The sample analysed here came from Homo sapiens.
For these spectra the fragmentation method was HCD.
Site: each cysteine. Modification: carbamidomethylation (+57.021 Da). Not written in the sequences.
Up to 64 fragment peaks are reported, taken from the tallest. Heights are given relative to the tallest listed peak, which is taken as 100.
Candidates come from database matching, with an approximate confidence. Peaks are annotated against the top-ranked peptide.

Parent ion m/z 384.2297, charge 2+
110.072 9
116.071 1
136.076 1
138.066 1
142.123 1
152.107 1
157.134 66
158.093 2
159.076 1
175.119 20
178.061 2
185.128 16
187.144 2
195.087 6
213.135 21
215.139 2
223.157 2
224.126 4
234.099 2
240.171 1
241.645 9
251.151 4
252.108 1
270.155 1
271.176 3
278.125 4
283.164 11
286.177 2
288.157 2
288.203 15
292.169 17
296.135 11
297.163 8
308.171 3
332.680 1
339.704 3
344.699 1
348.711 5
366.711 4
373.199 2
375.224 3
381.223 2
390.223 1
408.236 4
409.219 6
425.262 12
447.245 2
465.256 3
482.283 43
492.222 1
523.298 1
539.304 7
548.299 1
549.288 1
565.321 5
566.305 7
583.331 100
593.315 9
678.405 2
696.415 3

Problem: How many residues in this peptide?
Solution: 7 residues in total.

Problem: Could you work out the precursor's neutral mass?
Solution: Applying (m/z − 1.00728) × 2 yields 766.445 Da.

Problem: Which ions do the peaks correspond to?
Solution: 175.119 (y(1) +R), 288.203 (y(2) +L), 425.262 (y(3) +H), 482.283 (y(4) +G), 241.645 (y(4)^2), 583.331 (y(5) +T), 292.169 (y(5)^2), 696.415 (y(6) +L), 348.711 (y(6)^2), 185.128 (b(2) +AL), 286.177 (b(3) +T), 158.093 (y(1)-NH3), 271.176 (y(2)-NH3), 408.236 (y(3)-NH3), 465.256 (y(4)-NH3), 565.321 (y(5)-H2O), 566.305 (y(5)-NH3), 283.164 (y(5)-H2O^2), 678.405 (y(6)-H2O), 339.704 (y(6)-H2O^2), 157.134 (a(2)), 375.224 (parent-H2O^2), 159.076 (TG internal), 187.144 (LT-CO internal), 195.087 (GH internal), 215.139 (LT internal), 223.157 (HL-CO internal), 251.151 (HL internal), 278.125 (TGH-H2O internal), 296.135 (TGH internal), 308.171 (GHL internal), 409.219 (LTGH internal), 110.072 (imm H)

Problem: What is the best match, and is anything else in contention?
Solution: ALTGHLR
P(correct): 0.99
Runners-up: none close

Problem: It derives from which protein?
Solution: DNA-binding protein Ikaros (IKZF1, Q13422), residues 187 to 193 (other genes whose proteins hold it: 3).

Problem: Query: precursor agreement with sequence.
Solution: The calculated m/z comes out at 384.2298, for an error of -0.2 ppm.